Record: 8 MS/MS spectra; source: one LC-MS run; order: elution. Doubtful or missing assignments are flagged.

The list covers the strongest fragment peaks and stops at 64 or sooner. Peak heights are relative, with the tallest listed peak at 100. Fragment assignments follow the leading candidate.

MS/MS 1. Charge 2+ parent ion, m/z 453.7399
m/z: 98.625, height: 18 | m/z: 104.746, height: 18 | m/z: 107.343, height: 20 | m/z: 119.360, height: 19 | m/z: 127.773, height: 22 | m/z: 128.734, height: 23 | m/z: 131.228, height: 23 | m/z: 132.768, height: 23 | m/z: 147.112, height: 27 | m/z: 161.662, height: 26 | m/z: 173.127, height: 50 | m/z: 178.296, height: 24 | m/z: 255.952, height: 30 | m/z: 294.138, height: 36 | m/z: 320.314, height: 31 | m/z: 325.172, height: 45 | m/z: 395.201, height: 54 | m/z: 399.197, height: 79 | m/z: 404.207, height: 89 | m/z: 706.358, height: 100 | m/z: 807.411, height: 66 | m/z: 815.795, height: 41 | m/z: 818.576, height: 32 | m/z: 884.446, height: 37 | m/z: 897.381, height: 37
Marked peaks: y1 (147.11), y3 (399.20), y5²⁺ (325.17), y6 (706.36), y7 (807.41), y7²⁺ (404.21), b4 (395.20), a2 (173.13)
Leading candidate: VTGHLHDK
ID confidence: 0.95
Also possible: -
From protein: Anthranilate synthase component 1 (Fjoh_4890, A5FA83) | Observed mass: 905.465 Da

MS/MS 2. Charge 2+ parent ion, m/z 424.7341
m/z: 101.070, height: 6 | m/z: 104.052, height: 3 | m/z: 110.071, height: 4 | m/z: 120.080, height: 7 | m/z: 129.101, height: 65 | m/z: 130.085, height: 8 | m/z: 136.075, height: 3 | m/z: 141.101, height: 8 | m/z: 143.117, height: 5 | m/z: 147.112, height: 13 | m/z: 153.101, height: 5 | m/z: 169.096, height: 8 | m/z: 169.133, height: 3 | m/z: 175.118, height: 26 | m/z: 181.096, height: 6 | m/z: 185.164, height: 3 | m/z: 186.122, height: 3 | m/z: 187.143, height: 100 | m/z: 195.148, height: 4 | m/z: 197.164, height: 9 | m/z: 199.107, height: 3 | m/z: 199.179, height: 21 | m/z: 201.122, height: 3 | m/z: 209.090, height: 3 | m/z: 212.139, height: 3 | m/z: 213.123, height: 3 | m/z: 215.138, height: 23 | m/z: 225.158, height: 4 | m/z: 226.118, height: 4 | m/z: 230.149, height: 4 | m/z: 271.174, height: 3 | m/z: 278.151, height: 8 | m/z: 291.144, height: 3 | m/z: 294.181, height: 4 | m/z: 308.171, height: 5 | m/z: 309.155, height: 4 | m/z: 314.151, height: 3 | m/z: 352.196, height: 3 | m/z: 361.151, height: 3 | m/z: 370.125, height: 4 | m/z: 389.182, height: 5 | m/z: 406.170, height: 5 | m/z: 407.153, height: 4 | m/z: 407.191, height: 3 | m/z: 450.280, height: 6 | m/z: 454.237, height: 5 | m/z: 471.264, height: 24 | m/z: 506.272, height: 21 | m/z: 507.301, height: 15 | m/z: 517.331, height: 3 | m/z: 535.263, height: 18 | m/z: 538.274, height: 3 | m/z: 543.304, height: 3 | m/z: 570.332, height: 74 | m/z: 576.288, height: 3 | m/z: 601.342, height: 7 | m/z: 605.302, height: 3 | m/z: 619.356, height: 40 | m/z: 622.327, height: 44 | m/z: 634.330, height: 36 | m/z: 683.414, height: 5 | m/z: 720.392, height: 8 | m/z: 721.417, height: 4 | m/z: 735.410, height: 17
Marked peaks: no assignments
Leading candidate: no reliable match
Observed mass: 847.454 Da

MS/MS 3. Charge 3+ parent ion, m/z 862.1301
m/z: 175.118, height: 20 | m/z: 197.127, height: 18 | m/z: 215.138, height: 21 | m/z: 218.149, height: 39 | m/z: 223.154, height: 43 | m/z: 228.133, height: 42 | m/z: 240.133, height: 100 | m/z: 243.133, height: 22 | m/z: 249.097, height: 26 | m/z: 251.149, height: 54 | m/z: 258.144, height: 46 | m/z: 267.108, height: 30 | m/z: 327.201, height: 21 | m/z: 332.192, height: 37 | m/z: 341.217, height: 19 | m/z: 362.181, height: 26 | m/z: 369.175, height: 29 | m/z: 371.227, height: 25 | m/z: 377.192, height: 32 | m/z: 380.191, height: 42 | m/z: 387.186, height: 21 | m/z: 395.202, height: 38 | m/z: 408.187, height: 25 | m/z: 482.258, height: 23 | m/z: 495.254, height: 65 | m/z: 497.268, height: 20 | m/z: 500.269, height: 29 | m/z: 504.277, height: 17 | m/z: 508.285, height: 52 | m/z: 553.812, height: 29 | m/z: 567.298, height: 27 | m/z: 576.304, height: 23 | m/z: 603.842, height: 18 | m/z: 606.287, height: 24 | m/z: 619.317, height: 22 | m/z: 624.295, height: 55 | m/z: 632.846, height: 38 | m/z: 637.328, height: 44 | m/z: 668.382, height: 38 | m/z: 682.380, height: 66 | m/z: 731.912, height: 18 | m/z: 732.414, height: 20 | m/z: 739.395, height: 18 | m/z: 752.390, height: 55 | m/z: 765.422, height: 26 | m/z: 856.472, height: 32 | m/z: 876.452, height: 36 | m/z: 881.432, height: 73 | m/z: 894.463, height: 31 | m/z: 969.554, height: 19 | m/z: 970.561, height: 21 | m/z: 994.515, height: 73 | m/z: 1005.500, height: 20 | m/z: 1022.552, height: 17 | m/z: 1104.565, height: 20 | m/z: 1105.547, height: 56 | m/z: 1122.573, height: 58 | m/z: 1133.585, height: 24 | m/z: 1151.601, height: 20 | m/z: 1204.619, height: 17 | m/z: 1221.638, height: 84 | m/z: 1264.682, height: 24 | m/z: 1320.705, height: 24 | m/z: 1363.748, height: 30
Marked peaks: no assignments
Leading candidate: no peptide assigned
Observed mass: 2583.368 Da

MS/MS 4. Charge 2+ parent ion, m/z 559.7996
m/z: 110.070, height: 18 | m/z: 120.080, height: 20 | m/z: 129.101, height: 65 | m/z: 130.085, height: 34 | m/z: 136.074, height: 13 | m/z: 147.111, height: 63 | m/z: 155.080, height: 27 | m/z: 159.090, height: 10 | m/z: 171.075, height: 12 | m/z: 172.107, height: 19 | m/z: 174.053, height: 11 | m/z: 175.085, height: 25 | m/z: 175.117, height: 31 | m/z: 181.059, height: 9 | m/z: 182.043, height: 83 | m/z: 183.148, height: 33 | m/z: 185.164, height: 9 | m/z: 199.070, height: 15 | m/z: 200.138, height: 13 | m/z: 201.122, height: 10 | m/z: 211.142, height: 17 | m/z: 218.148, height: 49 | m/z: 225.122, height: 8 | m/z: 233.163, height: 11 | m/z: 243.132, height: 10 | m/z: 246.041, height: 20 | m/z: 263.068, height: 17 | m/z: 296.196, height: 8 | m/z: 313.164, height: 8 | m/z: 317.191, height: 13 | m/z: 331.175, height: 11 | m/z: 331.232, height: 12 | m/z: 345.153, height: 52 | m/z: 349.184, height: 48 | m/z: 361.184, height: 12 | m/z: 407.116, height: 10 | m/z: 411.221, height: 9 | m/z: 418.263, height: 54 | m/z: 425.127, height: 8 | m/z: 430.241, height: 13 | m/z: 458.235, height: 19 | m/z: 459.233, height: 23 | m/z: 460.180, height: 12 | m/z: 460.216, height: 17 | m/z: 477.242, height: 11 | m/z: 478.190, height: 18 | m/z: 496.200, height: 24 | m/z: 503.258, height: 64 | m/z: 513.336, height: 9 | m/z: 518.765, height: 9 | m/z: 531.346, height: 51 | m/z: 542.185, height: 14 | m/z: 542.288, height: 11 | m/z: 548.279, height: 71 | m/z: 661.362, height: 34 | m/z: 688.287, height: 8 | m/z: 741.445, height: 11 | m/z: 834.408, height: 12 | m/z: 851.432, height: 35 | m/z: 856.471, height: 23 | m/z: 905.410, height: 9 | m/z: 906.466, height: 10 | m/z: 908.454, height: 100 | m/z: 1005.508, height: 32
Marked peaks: no assignments
Leading candidate: no reliable match
Observed mass: 1117.585 Da

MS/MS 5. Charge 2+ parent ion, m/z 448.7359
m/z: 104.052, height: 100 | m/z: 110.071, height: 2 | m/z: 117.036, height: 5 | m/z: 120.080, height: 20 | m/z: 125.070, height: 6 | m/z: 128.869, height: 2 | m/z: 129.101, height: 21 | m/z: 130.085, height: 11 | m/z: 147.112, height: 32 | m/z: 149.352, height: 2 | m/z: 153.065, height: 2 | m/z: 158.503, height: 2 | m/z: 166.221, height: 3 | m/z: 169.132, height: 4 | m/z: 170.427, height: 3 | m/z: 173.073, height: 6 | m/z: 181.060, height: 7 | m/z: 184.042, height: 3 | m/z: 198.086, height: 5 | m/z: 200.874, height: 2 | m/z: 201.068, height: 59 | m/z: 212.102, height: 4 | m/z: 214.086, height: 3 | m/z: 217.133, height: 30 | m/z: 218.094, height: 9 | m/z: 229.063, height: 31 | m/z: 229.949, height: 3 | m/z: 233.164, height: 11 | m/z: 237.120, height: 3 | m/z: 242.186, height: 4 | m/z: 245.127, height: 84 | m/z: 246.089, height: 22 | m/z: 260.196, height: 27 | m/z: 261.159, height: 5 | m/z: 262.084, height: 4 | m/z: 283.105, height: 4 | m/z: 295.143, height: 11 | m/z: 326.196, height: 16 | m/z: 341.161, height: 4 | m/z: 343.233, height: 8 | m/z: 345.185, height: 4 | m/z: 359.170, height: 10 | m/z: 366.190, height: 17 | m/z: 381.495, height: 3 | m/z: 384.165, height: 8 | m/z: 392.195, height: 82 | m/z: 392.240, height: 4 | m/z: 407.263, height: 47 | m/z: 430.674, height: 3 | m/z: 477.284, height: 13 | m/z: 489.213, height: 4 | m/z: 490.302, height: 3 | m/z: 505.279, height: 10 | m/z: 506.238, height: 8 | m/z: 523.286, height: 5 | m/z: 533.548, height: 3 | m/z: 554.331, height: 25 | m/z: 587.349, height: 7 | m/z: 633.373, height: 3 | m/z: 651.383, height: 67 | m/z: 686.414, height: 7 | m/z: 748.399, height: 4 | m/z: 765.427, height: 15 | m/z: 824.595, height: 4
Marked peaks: y1 (147.11), y2 (260.20), y3 (407.26), y4 (554.33), y5 (651.38), y5²⁺ (326.20), y6 (765.43), b2 (246.09), y1-H2O (129.10), y1-NH3 (130.09), y2-H2O (242.19), y6-NH3 (748.40), b2-NH3 (229.06), a2 (218.09), int(NP) (212.10), int(PF-CO) (217.13), int(FL-CO) (233.16), int(PF) (245.13), int(FL) (261.16), int(FF) (295.14), int(NPF) (359.17), int(PFF) (392.20), int(PFFL) (505.28), int(NPFF) (506.24), imm M (104.05), imm F (120.08)
Leading candidate: MNPFFLK
ID confidence: 0.95
Also possible: -
From protein: isochorismate synthase (Fjoh_4718, A5FAP5) | Observed mass: 895.457 Da

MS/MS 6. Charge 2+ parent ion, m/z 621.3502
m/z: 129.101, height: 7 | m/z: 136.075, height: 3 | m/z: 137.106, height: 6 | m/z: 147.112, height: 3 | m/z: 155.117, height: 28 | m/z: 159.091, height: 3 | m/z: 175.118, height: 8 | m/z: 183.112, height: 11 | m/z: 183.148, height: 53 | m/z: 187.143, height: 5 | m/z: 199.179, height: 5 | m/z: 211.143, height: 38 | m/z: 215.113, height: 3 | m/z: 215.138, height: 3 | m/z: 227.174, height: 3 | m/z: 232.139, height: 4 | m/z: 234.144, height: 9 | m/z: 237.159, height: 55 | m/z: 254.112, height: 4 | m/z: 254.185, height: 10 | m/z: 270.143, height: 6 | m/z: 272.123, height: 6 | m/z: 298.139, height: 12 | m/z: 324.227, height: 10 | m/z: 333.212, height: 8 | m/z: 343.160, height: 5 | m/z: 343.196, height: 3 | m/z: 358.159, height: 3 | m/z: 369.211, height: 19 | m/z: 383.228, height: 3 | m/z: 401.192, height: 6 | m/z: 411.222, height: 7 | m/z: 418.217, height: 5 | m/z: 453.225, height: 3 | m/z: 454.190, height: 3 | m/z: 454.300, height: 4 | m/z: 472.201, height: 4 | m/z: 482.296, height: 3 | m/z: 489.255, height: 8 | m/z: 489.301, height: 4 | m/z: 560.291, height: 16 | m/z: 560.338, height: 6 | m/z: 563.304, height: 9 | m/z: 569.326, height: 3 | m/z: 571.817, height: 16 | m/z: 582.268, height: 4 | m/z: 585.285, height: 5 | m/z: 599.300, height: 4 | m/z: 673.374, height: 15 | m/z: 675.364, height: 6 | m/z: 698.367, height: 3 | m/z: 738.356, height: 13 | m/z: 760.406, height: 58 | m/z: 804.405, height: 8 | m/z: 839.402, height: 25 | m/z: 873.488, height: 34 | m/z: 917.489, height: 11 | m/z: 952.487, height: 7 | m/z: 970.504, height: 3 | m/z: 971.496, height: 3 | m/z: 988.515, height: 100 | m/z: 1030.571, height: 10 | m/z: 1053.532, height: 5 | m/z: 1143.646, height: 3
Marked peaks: no assignments
Leading candidate: no reliable match
Observed mass: 1240.686 Da

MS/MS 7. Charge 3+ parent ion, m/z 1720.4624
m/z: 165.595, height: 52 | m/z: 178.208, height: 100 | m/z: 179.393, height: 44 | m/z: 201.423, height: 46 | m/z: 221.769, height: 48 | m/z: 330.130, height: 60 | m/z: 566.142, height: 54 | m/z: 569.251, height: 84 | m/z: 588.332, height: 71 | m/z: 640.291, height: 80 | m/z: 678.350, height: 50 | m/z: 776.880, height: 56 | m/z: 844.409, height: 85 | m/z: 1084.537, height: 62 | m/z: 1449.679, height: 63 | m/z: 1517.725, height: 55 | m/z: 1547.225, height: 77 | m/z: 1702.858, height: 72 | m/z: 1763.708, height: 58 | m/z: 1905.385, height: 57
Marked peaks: no assignments
Leading candidate: unknown
Observed mass: 5158.365 Da

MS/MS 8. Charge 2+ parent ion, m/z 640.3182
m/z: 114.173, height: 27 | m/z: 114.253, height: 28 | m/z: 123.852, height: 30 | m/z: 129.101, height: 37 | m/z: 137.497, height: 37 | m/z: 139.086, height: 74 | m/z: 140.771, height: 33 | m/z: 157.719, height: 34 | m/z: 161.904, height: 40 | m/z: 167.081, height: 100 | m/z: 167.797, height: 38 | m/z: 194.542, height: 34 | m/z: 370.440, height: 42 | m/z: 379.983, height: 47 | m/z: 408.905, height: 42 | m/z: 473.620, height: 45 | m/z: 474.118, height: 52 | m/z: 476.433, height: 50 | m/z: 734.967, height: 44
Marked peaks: no assignments
Leading candidate: not identified
Observed mass: 1278.622 Da

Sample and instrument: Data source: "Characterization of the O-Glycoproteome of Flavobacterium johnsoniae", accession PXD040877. Sample species: Flavobacterium johnsoniae UW101. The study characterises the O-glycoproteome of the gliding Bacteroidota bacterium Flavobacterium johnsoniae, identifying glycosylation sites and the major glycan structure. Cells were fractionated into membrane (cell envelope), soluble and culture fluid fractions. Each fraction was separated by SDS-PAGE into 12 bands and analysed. Sample conditions: strain: UW101; material: soluble fraction; extract: SDS-PAGE gel bands, trypsin digest. Digestion of the proteins employed trypsin. The instrument in this experiment was Orbitrap Fusion Lumos.